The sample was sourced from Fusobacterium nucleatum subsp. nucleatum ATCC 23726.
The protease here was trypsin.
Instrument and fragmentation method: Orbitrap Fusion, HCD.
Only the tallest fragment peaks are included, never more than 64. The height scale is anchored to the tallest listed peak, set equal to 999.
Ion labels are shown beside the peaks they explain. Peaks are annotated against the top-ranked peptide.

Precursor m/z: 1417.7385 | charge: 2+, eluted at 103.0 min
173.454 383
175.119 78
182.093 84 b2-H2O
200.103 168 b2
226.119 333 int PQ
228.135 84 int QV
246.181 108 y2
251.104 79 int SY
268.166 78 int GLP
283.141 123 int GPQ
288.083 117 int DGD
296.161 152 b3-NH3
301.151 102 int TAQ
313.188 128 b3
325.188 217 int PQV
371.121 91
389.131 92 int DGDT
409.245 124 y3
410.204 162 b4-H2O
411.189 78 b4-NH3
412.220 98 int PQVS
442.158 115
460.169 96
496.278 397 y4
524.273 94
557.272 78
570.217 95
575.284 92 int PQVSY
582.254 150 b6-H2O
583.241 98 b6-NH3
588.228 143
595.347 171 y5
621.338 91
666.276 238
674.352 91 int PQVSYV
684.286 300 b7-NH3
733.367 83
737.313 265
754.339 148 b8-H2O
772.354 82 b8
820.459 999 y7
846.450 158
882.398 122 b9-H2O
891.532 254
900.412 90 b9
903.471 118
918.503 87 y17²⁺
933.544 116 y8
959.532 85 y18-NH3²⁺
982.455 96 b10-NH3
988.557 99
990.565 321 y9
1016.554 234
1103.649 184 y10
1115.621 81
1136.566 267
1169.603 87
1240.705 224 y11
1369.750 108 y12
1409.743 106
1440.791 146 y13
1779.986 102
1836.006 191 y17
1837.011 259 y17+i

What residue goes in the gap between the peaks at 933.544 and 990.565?
That is a gap of 57.021, so it matches glycine (G) (residue mass 57.021).

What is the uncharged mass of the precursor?
That works out to 2833.462 Da: (m/z − 1.00728) × 2.

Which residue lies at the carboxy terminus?
K (lysine).

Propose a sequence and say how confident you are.
QAIDGDTAQVGPQIAEHLGLPQVSYVK - 0.99

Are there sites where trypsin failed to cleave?
Zero missed sites.

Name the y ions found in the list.
y2, y3, y4, y5, y7, y8, y9, y10, y11, y12, y13 and y17.

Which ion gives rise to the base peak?
m/z 820.459 is identified as y7, representing the last 7 residues (PQVSYVK), charge 1+.